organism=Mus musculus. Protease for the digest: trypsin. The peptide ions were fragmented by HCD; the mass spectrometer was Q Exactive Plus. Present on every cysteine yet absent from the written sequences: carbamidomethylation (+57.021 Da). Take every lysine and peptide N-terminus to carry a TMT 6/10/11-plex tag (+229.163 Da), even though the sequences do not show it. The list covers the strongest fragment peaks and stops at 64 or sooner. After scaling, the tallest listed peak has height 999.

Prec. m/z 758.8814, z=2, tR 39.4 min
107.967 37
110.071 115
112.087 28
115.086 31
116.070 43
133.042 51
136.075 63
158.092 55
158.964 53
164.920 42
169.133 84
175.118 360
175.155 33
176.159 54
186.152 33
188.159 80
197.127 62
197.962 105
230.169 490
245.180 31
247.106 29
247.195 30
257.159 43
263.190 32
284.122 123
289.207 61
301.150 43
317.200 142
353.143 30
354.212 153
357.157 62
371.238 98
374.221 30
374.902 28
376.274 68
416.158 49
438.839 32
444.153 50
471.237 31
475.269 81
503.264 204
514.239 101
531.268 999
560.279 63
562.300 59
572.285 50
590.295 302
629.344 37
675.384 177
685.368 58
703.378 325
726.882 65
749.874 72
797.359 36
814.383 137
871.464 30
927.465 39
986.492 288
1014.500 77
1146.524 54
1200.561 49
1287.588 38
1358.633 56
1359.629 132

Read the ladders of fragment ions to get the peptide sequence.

The 2+ precursor at m/z 758.8814 corresponds to a neutral mass of 1515.748 Da.

The y series is read from the C-terminus and starts from water plus a proton (19.018):
y1 175.118: +156.100 = R
y3 371.238: +196.120 = possibly P + V (order not shown)
y4 531.268: +160.030 = C(+57.02)
y? 814.383: +283.115 = possibly P + W (order not shown)
y? 927.465: +113.082 = L/I
y? 1014.500: +87.035 = S
y? 1200.561: +186.061 = possibly W, or A + D, or E + G (order not shown)
End of the y ladder to MH+: 316.19 = S with the terminal +229.16

b series, read from the N-terminus, starting from a proton (1.007):
b1 317.200: +316.193 = S with the terminal +229.16
b2 374.221: +57.021 = G
b3 503.264: +129.043 = E
b4 590.295: +87.031 = S
b5 703.378: +113.083 = L/I
b7 871.464: +168.086 = possibly A + P (order not shown)
b8 986.492: +115.028 = D
b9 1146.524: +160.032 = C(+57.02)
Whole peptide (MH+, less water) minus the last b ion: 352.22 = an unread stretch

These singly charged ions give only part of the sequence: SGESL<gap 168.086>DC<gap 196.120>R. Read L as L or I.

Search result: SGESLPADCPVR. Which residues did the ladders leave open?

168.086 Da is PA, whose residues add up to 168.090.
196.120 Da is PV, whose residues add up to 196.121.
Whole peptide: calculated 1515.755 Da, measured 1515.748.

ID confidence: near certain, 99%
Peak assignments: 112.087 is imm(R-NH3); 133.042 is imm(C(cam)); 158.092 is y1-NH3; 169.133 is internal PV-CO; 175.118 is y1; 197.127 is internal PV; 230.169 is intact tag; 257.159 is y2-NH3; 284.122 is internal PAD; 289.207 is a1; 317.200 is b1; 354.212 is y3-NH3; 357.157 is internal CPV; 371.238 is y3; 374.221 is b2; 444.153 is internal PADC; 475.269 is a3; 503.264 is b3; 514.239 is y4-NH3; 531.268 is y4; 562.300 is a4; 572.285 is b4-H2O; 590.295 is b4; 675.384 is a5; 685.368 is b5-H2O; 703.378 is b5; 749.874 is prec-H2O++; 797.359 is y7-NH3; 814.383 is y7; 871.464 is b7; 927.465 is y8; 986.492 is b8; 1014.500 is y9; 1146.524 is b9; 1200.561 is y11